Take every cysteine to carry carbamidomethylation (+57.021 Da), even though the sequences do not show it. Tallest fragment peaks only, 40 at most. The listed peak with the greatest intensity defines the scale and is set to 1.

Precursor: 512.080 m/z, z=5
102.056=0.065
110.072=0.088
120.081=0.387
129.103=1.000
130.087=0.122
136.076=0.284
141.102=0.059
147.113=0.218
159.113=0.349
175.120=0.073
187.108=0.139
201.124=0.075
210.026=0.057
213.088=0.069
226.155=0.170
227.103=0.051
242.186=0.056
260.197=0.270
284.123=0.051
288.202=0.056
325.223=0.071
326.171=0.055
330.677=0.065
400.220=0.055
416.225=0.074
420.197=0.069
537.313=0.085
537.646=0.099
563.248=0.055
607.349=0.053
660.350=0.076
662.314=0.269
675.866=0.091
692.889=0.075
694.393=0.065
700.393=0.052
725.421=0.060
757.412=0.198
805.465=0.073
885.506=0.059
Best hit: VKGDFDVSVPKVEGTLKGPEVDLK
Assignment confidence: fairly confident
Mods: none | Explained intensity: 61% | Bonds covered: 9 of 23 | Protein's organism: Homo sapiens | Neutral mass: 2555.364 Da | Stretches of unproven order: V1-D4, F5-D6, V7-V9, P10-K11, V12-L16, P19-D22
Annotated peaks:
- 129.103: y1-18
- 120.081: F immonium
- 260.197: y2
- 662.314: b6
- 147.113: y1
- 757.412: y7
- 130.087: y1-17
- 537.646: y15^3 isotope
- 537.313: y15^3
- 692.889: y13^2
- 805.465: y15^2
- 325.223: internal VPK
- 102.056: E immonium
- 885.506: y8
- 242.186: y2-18
- 400.220: b4
- 326.171: internal PEV
- 700.393: y6
- 284.123: internal GPE

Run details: The sample originates from Homo sapiens. Nuclear protein extracts of untreated PBMCs, split into four fractions, digested and analysed by LC-MS/MS on a Q Exactive high-resolution mass spectrometer. Enzyme used for proteolysis: trypsin. Spectra were acquired by HCD fragmentation.